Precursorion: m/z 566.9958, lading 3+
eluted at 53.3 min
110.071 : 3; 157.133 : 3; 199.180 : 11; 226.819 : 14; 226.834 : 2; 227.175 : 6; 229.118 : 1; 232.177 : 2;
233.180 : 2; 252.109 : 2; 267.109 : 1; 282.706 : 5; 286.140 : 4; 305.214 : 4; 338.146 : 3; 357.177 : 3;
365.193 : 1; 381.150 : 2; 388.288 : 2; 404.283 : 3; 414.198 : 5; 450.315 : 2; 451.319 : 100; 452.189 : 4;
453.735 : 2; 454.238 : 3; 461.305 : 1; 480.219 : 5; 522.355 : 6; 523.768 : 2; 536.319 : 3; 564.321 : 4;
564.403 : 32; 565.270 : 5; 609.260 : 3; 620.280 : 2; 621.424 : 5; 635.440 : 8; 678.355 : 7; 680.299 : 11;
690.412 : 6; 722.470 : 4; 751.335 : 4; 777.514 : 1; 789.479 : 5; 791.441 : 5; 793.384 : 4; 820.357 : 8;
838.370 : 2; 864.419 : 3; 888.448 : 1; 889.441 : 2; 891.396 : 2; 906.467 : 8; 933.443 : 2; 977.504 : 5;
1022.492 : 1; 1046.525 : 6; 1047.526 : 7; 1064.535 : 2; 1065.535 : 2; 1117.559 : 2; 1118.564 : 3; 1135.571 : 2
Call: LLAEHNLDASAIK[TMTpro] - almost certain
Modifications: a TMTpro tag on K13; Theoretical neutral mass: 1697.9637 Da; Precursor mass error: +1.1 ppm; Share of listed intensity explained: 68%; Bonds covered: 8 of 12
Interpreted peaks: 451.319: y1 +K[TMTpro]; 564.403: y2 +I; 282.706: y2^2; 635.440: y3 +A; 722.470: y4 +S; 227.175: b2 +LL; 678.355: b6; 791.441: b7 +L; 906.467: b8 +D; 453.735: b8^2; 977.504: b9 +A; 1064.535: b10 +S; 1135.571: b11 +A; 888.448: b8-H2O; 889.441: b8-NH3; 1046.525: b10-H2O; 523.768: b10-H2O^2; 1117.559: b11-H2O; 199.180: a2; 229.118: LD internal; 252.109: HN internal; 267.109: EH internal; 338.146: AEH internal; 365.193: HNL internal; 381.150: EHN internal; 414.198: NLDA internal; 452.189: AEHN internal; 480.219: HNLD internal; 110.071: immonium H; 305.214: whole tag; 1047.526: b10-H2O 13C; 1065.535: b10 13C

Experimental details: The proteins had been digested by trypsin. Source instrument: Orbitrap Fusion Lumos.